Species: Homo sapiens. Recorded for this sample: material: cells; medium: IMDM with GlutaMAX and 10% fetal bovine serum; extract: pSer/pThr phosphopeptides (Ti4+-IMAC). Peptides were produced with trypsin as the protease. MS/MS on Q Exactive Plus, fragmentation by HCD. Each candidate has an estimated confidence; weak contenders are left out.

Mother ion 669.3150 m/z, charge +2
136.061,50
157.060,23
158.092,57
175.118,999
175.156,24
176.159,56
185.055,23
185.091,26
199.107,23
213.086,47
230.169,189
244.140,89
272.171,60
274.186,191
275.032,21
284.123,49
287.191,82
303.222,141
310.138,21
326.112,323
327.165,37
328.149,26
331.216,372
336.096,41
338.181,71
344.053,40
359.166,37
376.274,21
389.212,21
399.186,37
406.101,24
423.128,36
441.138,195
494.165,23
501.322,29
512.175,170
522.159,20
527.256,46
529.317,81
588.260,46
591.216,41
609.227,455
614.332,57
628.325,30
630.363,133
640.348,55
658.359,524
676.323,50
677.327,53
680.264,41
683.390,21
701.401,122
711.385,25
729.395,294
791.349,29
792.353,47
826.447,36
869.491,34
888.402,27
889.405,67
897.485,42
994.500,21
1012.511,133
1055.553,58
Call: [+229.1629]-TPTEAPADC[+47.9847]R
Assignment confidence: 0.90
Molecular formula: C50[13C]4H89N14[15N]O22S; Theoretical neutral mass: 1336.6132 Da; Precursor mass error: +1.7 ppm; Bond coverage: 8 of 9
Ion assignments: y1-NH3 158.092, y1 175.118, internal PT 199.107, tag ion 230.169, internal PAD 284.123, a1 303.222, internal PTE-H2O 310.138, y2 326.112, internal PTE 328.149, b1 331.216, internal PTEA 399.186, y3-H2O 423.128, y3 441.138, y4-H2O 494.165, a3 501.322, y4 512.175, b3 529.317, y5-H2O 591.216, y5 609.227, a4 630.363, b4-H2O 640.348, b4 658.359, y6 680.264, a5 701.401, b5-H2O 711.385, b5 729.395, b6 826.447, a7 869.491, b7 897.485, b8-H2O 994.500, b8 1012.511